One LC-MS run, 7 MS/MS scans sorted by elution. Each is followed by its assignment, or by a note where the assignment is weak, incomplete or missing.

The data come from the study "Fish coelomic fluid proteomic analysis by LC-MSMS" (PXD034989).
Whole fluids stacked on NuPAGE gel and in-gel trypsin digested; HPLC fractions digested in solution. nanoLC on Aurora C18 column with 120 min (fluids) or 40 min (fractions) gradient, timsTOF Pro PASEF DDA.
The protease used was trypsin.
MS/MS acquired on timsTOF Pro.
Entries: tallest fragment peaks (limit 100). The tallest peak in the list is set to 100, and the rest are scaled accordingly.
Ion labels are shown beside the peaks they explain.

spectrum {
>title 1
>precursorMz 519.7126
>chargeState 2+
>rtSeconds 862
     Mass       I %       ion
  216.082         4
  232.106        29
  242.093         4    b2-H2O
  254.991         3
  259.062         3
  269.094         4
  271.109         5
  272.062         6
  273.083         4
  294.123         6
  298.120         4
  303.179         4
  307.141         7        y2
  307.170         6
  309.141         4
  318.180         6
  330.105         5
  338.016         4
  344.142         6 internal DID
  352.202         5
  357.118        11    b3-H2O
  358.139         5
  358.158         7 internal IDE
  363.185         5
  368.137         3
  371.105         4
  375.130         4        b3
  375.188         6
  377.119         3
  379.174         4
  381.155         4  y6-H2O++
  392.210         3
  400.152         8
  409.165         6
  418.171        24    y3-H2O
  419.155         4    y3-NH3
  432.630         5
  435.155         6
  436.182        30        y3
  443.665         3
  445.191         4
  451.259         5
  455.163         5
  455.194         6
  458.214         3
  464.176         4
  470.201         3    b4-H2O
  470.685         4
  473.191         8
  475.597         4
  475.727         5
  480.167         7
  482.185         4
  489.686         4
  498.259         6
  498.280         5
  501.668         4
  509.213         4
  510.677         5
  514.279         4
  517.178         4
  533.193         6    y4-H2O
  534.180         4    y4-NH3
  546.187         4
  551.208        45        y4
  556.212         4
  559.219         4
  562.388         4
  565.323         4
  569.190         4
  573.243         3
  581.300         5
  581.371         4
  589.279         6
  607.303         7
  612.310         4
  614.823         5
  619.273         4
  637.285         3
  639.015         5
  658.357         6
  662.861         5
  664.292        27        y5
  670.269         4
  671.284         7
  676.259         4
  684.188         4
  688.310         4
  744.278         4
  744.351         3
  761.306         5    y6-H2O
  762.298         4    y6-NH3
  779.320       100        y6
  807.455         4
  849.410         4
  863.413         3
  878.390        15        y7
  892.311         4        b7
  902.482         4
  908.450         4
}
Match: C[Carbamidomethyl]VDIDEC[Carbamidomethyl]K, 99%

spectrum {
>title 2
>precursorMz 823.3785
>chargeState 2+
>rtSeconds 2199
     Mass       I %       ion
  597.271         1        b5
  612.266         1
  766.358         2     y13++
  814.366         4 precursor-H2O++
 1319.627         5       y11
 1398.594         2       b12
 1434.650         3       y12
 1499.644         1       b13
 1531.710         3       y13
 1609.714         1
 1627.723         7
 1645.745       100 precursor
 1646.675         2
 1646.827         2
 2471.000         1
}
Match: NPDNRPGGPWC[Carbamidomethyl]FTK, 90%

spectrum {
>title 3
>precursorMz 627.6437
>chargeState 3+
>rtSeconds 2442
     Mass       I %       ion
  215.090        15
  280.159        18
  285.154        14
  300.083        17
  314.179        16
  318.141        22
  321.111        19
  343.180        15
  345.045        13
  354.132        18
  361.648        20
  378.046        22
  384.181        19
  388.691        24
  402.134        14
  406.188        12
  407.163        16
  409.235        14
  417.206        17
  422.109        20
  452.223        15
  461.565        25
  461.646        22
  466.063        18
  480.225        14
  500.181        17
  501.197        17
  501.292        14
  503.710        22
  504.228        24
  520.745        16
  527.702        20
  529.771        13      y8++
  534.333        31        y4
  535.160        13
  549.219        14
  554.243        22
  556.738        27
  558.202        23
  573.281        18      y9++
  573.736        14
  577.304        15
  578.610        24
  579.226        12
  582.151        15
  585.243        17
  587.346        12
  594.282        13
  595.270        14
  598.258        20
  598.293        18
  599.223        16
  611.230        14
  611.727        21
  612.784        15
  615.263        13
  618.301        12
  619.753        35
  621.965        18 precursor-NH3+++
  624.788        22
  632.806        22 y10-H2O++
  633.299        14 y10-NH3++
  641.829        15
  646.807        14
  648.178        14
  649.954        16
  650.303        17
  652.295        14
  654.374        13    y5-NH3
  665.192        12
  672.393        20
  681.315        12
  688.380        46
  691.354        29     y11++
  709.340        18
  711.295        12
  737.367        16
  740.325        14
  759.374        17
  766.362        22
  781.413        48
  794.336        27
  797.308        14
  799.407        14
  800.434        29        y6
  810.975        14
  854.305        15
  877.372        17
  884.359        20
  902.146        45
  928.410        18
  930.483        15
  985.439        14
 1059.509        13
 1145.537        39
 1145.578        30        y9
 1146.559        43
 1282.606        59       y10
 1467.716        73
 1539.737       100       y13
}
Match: GGNLASVHSEEEHVFLR, 90%

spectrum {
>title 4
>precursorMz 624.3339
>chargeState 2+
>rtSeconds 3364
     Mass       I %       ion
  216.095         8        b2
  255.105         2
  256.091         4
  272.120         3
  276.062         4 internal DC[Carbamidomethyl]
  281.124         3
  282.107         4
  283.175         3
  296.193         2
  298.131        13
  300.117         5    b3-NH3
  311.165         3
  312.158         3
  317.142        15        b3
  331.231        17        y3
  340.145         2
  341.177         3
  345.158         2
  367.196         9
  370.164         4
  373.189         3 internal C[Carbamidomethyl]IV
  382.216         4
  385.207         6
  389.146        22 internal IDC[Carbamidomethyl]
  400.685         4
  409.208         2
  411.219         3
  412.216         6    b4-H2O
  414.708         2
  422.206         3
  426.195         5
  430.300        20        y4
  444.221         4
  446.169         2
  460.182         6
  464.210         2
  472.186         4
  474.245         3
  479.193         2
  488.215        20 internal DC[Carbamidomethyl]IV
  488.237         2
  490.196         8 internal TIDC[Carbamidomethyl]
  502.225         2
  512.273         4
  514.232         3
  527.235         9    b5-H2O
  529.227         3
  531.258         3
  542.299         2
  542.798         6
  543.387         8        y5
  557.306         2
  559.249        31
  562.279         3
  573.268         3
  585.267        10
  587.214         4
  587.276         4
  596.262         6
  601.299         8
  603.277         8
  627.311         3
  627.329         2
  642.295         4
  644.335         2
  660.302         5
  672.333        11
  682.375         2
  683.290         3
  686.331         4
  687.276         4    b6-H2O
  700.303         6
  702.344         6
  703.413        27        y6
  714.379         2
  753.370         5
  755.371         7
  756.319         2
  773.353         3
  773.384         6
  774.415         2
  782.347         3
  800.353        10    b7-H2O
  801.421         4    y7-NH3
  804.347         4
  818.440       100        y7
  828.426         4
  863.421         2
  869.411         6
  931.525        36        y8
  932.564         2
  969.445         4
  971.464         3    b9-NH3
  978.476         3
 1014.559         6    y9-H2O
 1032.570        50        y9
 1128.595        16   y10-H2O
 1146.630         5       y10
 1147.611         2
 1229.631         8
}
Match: TNTIDC[Carbamidomethyl]IVAIK, 99%

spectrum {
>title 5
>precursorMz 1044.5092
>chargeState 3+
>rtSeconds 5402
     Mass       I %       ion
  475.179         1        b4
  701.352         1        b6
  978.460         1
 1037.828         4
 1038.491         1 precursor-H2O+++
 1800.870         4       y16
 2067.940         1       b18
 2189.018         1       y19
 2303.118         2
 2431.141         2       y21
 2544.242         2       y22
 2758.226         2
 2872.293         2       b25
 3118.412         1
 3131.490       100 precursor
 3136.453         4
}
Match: [Gln->pyro-Glu]-QTFDILELHNHPGFSAYNYDNDIALIK, 90%

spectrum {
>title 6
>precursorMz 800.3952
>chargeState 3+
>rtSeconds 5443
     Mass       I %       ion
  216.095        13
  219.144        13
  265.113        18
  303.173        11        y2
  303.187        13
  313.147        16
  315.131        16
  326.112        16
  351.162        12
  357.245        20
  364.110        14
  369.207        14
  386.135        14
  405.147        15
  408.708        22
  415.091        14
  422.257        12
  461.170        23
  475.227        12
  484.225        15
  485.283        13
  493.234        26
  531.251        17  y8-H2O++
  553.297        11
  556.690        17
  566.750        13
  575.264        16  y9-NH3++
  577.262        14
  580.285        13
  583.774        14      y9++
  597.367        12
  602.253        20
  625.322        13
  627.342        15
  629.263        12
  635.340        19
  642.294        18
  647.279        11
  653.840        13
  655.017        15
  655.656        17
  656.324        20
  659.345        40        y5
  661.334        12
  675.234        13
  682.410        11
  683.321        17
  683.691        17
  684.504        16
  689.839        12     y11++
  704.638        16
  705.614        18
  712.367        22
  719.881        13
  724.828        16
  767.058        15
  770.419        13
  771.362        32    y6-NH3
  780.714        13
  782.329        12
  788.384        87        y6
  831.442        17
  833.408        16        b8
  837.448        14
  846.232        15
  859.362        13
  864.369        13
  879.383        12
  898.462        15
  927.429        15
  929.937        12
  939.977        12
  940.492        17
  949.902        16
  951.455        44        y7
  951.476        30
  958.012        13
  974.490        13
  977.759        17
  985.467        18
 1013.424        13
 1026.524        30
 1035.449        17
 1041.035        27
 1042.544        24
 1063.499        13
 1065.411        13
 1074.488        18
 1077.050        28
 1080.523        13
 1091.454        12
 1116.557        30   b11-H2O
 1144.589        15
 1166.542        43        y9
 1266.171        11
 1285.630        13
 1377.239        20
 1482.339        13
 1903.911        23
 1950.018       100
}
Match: AATIM[Oxidation]DITTSLVSQYEDQLQR, 90%

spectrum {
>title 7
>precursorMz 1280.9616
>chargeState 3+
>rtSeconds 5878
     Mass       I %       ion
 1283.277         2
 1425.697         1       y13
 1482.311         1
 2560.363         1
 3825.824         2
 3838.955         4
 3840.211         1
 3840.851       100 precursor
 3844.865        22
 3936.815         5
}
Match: LQAM[Oxidation]GLTDLFSPDDASLPGLLEDGSDVLHISDAFHK, 60%; or none of these, 40%